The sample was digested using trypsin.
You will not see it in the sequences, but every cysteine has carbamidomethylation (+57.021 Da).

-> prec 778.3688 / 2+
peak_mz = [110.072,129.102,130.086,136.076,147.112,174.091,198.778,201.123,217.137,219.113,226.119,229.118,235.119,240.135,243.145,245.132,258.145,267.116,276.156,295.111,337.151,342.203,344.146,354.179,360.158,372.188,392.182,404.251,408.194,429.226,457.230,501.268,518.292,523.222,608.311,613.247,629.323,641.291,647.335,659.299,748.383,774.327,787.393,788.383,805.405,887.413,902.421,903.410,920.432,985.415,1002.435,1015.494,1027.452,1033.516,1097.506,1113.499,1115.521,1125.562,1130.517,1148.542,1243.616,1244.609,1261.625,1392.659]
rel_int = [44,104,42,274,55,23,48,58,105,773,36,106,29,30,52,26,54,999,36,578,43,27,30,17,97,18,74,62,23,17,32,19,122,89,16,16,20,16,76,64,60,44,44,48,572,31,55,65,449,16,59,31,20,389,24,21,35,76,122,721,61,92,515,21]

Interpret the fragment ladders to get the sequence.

The 2+ precursor ion, m/z 778.3688, has neutral mass 1554.723 Da.

y ladder, read from the C-terminal end, beginning with water plus a proton (19.018):
y1 147.112: +128.094 = K
y2 276.156: +129.044 = E
y3 404.251: +128.095 = K
y4 518.292: +114.041 = N
y5 647.335: +129.043 = E
y6 748.383: +101.048 = T
y7 805.405: +57.022 = G
y8 920.432: +115.027 = D
y9 1033.516: +113.084 = L/I
y10 1148.542: +115.026 = D
y11 1261.625: +113.083 = L/I
y12 1392.659: +131.034 = M
The gap from the last y ion to the whole peptide (MH+) is 163.07, which corresponds to Y

Take a proton (1.007) as the start and read the b series from the N-terminus:
b2 295.111: +294.104 = a gap that fits F + M(+15.99), or M + Y (order open)
b3 408.194: +113.083 = L/I
b4 523.222: +115.028 = D

Answer: the peptide is YMIDLDGTENKEK, with calculated mass 1554.724 Da. The steps do not tell L from I, so the letters chosen there are not shown by the ladders.

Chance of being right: 99%
Fragment annotation: 147.112 -> y1 | 276.156 -> y2 | 404.251 -> y3 | 518.292 -> y4 | 647.335 -> y5 | 748.383 -> y6 | 805.405 -> y7 | 920.432 -> y8 | 1033.516 -> y9 | 1148.542 -> y10 | 1261.625 -> y11 | 1392.659 -> y12 | 295.111 -> b2 | 408.194 -> b3 | 523.222 -> b4 | 129.102 -> y1-H2O | 130.086 -> y1-NH3 | 258.145 -> y2-H2O | 501.268 -> y4-NH3 | 629.323 -> y5-H2O | 787.393 -> y7-H2O | 788.383 -> y7-NH3 | 902.421 -> y8-H2O | 903.410 -> y8-NH3 | 1243.616 -> y11-H2O | 1244.609 -> y11-NH3 | 267.116 -> a2 | 201.123 -> internal ID-CO | 217.137 -> internal MI-CO | 229.118 -> internal ID | 243.145 -> internal NK | 245.132 -> internal MI | 342.203 -> internal IDL | 344.146 -> internal DLD | 354.179 -> internal ENK-H2O | 360.158 -> internal MID | 372.188 -> internal ENK | 457.230 -> internal IDLD | 136.076 -> immonium Y